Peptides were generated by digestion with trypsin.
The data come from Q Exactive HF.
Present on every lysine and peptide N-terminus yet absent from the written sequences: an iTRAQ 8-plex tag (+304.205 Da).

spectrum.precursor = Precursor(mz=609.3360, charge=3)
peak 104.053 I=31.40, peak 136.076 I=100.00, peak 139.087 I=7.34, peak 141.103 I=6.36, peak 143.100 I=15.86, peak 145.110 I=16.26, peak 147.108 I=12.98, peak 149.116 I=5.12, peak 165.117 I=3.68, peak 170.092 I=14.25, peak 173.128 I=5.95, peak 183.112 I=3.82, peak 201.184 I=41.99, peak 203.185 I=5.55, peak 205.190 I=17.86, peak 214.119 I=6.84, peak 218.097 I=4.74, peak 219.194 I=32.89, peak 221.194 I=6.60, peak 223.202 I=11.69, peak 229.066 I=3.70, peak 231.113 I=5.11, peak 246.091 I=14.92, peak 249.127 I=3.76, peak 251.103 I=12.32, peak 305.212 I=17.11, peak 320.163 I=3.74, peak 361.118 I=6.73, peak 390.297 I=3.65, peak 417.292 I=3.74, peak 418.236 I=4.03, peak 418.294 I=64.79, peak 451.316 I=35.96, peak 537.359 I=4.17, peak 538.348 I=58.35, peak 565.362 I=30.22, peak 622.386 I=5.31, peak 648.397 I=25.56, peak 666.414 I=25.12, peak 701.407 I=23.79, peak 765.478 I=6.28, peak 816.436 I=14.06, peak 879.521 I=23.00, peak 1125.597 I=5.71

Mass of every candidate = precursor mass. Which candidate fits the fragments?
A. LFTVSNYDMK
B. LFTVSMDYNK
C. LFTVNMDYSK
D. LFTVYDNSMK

C
b and y ions matched to peaks: 5 for A, 5 for B, 9 for C and 5 for D.

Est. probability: 99%
Fragment matches: immonium M (104.053), immonium Y (136.076), VN internal (214.119), NM-CO internal (218.097), NM internal (246.091), YS internal (251.103), whole tag (305.212), NMD internal (361.118), a1 (390.297), b1 (418.294), y1 (451.316), y2 (538.348), b2 (565.362), b3-H2O (648.397), b3 (666.414), y3 (701.407), b4 (765.478), y4 (816.436), b5 (879.521)